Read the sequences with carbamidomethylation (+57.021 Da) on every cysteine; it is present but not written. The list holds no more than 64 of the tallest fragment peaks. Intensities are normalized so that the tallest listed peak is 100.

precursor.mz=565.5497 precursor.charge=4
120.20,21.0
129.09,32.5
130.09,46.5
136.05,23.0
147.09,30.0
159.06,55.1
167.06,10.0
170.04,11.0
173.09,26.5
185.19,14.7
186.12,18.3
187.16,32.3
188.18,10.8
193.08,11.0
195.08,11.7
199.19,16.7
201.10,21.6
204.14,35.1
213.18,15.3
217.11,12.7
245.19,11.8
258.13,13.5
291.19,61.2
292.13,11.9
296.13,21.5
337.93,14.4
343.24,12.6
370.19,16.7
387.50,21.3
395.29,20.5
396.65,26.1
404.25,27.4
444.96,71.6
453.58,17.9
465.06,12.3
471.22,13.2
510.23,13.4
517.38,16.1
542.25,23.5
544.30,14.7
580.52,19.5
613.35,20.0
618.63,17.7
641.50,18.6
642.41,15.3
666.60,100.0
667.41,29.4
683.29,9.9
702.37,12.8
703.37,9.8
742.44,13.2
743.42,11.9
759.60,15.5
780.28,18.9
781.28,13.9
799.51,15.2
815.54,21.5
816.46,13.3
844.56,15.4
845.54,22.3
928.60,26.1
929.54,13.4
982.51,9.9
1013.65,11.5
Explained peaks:
120.20 immonium F
129.09 y1-H2O
130.09 y1-NH3
136.05 immonium Y
147.09 y1
167.06 a2
186.12 y2-H2O
187.16 y2-NH3
195.08 b2
204.14 y2
291.19 y3
296.13 b3
395.29 b4
404.25 y4
444.96 y12+++
517.38 y5
542.25 b5
613.35 b6
666.60 y12++
742.44 b7
759.60 y14++
799.51 b8
928.60 b17++
982.51 y18++
Interpretation: GHTVFAEGEPGDRLYIIISGK, 99%
Modifications: none
Formula: C102H159N27O31
Theoretical neutral mass: 2258.1695 Da
Share of listed intensity explained: 51%
Bonds covered: 13 of 20
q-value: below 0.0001
From protein: CRP-like cAMP-activated global transcriptional regulator (MSMEI_6029, I7GFH6)
Position in protein: 34-54
Organism: Mycolicibacterium smegmatis
Measured neutral mass: 2258.170 Da
Stretches of unproven order: G1-H2, P10-I16

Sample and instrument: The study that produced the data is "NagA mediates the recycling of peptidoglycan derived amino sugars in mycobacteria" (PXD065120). Sample organism: Mycolicibacterium smegmatis. Conditions of this sample: material: whole cells; medium: Middlebrook 7H9; time: mid-exponential phase (OD600 0.8); genotype: wild type. Proteins were subjected to digestion with trypsin. Spectra from Orbitrap Fusion. Fragment tolerance: 0.5 m/z.